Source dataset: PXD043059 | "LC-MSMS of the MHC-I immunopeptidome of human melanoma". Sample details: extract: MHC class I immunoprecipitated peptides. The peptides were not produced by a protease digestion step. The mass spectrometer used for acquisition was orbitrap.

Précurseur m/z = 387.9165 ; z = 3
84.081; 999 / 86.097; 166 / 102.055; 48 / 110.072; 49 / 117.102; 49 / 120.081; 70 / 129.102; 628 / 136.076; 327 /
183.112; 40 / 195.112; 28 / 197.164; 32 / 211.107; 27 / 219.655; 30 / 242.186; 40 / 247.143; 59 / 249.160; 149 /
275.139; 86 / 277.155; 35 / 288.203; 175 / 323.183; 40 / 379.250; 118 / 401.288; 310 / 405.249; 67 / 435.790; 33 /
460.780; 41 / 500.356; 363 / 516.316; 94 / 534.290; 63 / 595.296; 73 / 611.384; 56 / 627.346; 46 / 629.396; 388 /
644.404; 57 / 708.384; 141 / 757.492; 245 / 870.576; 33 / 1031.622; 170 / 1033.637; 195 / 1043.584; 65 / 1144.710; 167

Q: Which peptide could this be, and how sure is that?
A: KYLKEVLRI (prob. 99%)

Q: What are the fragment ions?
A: 288.20 is y2; 401.29 is y3; 500.36 is y4; 629.40 is y5; 757.49 is y6; 379.25 is y6++; 870.58 is y7; 435.79 is y7++; 1033.64 is y8; 405.25 is b3; 611.38 is y5-H2O; 275.14 is b2-NH3; 516.32 is b4-NH3; 323.18 is b5-NH3++; 242.19 is int LK; 249.16 is int YL-CO; 277.16 is int YL; 534.29 is int YLKE; 84.08 is Imm-K-NH3; 86.10 is Imm-L/I; 102.06 is Imm-E; 136.08 is Imm-Y

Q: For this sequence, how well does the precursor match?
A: The m/z calculates to 387.9167, so the error is -0.4 ppm.

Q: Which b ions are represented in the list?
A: b3.

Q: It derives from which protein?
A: Choline kinase alpha (CHKA, P35790), residues 255 to 263.